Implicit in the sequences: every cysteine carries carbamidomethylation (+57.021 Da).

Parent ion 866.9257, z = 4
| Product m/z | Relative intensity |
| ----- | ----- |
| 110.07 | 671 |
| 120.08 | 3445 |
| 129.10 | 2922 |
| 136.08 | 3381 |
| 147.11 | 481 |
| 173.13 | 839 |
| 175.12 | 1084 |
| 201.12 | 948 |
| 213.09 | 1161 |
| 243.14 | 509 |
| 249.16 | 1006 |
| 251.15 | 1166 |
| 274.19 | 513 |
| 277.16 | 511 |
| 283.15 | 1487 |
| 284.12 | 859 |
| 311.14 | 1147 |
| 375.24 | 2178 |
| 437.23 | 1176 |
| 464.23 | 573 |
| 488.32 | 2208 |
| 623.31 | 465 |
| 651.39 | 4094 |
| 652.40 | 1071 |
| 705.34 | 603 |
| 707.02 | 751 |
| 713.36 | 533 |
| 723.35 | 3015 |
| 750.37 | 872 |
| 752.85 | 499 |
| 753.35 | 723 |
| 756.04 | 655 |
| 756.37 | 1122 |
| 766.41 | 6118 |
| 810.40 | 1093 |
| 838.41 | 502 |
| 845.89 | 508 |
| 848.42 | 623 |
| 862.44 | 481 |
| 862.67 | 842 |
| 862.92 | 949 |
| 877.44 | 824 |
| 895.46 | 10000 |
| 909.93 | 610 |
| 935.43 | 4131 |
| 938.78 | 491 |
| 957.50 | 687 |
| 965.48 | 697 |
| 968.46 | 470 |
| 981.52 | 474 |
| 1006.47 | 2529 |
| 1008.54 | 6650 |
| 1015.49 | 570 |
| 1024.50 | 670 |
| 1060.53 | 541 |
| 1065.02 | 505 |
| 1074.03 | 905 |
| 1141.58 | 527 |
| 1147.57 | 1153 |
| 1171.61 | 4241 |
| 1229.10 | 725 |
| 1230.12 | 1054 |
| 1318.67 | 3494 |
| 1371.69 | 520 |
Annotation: 175.12 is y1; 274.19 is y2; 375.24 is y3; 488.32 is y4; 651.39 is y5; 766.41 is y6; 895.46 is y7; 1008.54 is y8; 1171.61 is y9; 1318.67 is y10; 1371.69 is y22^2; 723.35 is b7; 935.43 is b9; 1006.47 is b10; 752.85 is b14^2; 845.89 is b15^2; 909.93 is b16^2; 1024.50 is b18^2; 1074.03 is b19^2; 1147.57 is b20^2; 1229.10 is b21^2; 938.78 is b24^3; 877.44 is y7-H2O; 705.34 is b7-H2O; 1015.49 is b18-H2O^2; 1065.02 is b19-H2O^2; 862.44 is precursor-H2O^4; 173.13 is internal-TV-CO; 201.12 is internal-TV; 213.09 is internal-PD; 243.14 is internal-LE; 249.16 is internal-YL-CO; 277.16 is internal-YL; 283.15 is internal-FY-CO; 284.12 is internal-APD; 311.14 is internal-FY; 110.07 is imm. H; 120.08 is imm. F; 136.08 is imm. Y; 753.35 is b14^2+i
Suggested sequence: KMGFSTAPDAPYTHWKQTVFYLEDYLTVR
Certainty: confident, 99%
PTMs: none
Chemical formula: C162H234N38O45S
Precursor mass error: -5.0 ppm
Bonds covered: 17 of 28
Source protein: Protein arginine N-methyltransferase 8 (PRMT8, Q9NR22)
Position in protein: 321-349
Taxon: Homo sapiens
Precursor neutral mass: 3463.674 Da

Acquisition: Organism: Homo sapiens. Enzyme used for proteolysis: trypsin. The method of fragmentation was HCD.